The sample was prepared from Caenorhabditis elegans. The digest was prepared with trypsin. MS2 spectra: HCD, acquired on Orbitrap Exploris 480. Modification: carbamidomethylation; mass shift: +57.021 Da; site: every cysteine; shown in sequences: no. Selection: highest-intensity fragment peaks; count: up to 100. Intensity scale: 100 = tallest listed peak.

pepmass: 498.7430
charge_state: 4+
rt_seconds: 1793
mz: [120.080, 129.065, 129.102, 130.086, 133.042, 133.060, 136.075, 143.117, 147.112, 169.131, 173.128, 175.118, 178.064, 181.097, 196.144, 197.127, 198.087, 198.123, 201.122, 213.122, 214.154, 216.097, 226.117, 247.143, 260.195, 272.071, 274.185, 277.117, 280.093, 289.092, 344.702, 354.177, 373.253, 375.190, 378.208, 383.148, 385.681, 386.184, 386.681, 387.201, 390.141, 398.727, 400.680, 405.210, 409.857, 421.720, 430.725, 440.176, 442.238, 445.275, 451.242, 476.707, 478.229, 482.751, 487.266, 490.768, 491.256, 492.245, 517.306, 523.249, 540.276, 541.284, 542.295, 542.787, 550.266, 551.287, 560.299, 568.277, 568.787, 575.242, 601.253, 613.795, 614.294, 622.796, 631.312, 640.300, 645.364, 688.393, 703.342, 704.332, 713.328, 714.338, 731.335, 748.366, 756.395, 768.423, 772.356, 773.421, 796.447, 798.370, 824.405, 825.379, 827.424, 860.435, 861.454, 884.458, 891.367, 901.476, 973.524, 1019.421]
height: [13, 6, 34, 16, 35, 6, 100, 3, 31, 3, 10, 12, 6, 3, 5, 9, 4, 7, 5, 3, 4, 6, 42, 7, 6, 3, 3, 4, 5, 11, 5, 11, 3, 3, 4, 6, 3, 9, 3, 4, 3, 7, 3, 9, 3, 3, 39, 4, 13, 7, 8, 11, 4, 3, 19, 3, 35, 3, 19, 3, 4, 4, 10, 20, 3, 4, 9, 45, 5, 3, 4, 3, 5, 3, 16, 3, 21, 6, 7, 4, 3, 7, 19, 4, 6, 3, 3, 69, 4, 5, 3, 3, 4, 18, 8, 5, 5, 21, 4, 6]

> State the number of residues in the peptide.
Length: 16 residues.

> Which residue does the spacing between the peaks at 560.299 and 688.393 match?
The gap is 128.094, which matches lysine (K), residue mass 128.095.

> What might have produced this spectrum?
KFEYYCQIGDKDNALK (confidence 0.99)

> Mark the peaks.
147.112: y1
260.195: y2
445.275: y4
560.299: y5
688.393: y6
344.702: y6^2
860.435: y8
430.725: y8^2
973.524: y9
487.266: y9^2
551.287: y10^2
631.312: y11^2
405.210: b3
568.277: b4
731.335: b5
891.367: b6
1019.421: b7
129.102: y1-18
130.086: y1-17
542.295: y5-18
421.720: y8-18^2
542.787: y10-17^2
622.796: y11-17^2
704.332: y12-17^2
387.201: b3-18
550.266: b4-18
713.328: b5-18
540.276: a4
703.342: a5
277.117: internal-FE
289.092: internal-CQ
440.176: internal-FEY
120.080: imm(F)
133.042: imm(C(cam))
136.075: imm(Y)